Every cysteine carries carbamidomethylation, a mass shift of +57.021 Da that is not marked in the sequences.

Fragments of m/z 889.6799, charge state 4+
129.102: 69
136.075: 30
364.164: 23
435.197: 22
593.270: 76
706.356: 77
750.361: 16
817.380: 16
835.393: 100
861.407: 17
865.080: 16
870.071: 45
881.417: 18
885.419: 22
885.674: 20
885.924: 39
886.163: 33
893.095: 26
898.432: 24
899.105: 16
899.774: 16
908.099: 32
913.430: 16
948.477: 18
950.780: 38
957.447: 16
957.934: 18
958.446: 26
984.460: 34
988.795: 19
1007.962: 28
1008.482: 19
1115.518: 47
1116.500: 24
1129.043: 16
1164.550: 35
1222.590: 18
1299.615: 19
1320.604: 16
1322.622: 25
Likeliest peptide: KSEIEYYAMLAK(+114.04)TGVHHYSGNNIELGTACGK
P(correct): 0.99
Precursor mass error: -0.5 ppm; Bond coverage: 15 of 30; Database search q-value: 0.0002; Protein's organism: Homo sapiens; Stretches of unproven order: K1-Y6, G14-Y18, S19-N22, G26-T27, C29-K31
Assigned peaks: 364.16 = y3; 435.20 = y4; 593.27 = y6; 706.36 = y7; 835.39 = y8; 948.48 = y9; 1320.60 = y13; 957.45 = y18 2+; 1007.96 = y19 2+; 1129.04 = y20 2+; 1164.55 = y21 2+; 750.36 = b6; 913.43 = b7; 984.46 = b8; 1115.52 = b9; 1299.62 = b11; 870.07 = b22 3+; 950.78 = b24 3+; 129.10 = y1-H2O; 817.38 = y8-H2O; 885.42 = p-NH3 4+; 136.08 = immonium Y; 885.67 = p-NH3 4+ isotope; 885.92 = p-NH3 4+ 2nd isotope

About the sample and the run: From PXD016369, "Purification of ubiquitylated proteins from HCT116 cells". The sample was taken from Homo sapiens. Recorded for this sample: strain: HCT116; material: cells; health: colon carcinoma; treatment: untreated; dose: 0 M; time: 0 min; extract: di-Gly peptide enrichment of TUBE-captured ubiquitylated proteins. The proteins underwent trypsin digestion. Run on Q Exactive.